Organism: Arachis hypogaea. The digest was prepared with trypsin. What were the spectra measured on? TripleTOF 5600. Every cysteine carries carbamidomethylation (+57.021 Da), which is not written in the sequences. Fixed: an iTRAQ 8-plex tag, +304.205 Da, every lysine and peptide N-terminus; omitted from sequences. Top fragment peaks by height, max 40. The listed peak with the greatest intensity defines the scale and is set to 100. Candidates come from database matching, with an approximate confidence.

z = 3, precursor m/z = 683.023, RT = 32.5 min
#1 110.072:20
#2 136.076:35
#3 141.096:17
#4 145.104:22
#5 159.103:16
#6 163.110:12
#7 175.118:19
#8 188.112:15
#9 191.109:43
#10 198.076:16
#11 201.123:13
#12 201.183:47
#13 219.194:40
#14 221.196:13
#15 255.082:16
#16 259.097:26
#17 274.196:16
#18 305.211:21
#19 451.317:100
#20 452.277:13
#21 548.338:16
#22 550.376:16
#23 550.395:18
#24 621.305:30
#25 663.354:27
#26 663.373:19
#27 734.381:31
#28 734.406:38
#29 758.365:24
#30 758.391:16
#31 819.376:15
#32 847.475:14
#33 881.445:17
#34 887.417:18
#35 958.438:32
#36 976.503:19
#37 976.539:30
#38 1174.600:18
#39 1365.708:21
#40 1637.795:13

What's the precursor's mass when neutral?
The expression (m/z − 1.00728) × 3 evaluates to 2046.047 Da.

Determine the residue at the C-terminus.
That is arginine (R).

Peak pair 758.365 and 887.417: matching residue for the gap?
gap=129.052; residue=glutamate (E); residue mass=129.043

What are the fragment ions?
175.118: y1
621.305: y5
758.365: y6
887.417: y7
958.438: y8
548.338: b3
663.354: b4
734.406: b5
847.475: b6
976.539: b7
1637.795: y15-H2O
110.072: imm(H)
305.211: whole tag

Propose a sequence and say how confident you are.
SGVDAIEIAEHSMEVR
Probability correct: 0.99
Other candidates: none found

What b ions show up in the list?
b3, b4, b5, b6 and b7.

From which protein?
Sister chromatid cohesion 1 protein (Ahy_A04g017952, A0A445DCI0), residues 891 to 906 (not unique: other genes encoding it, 1).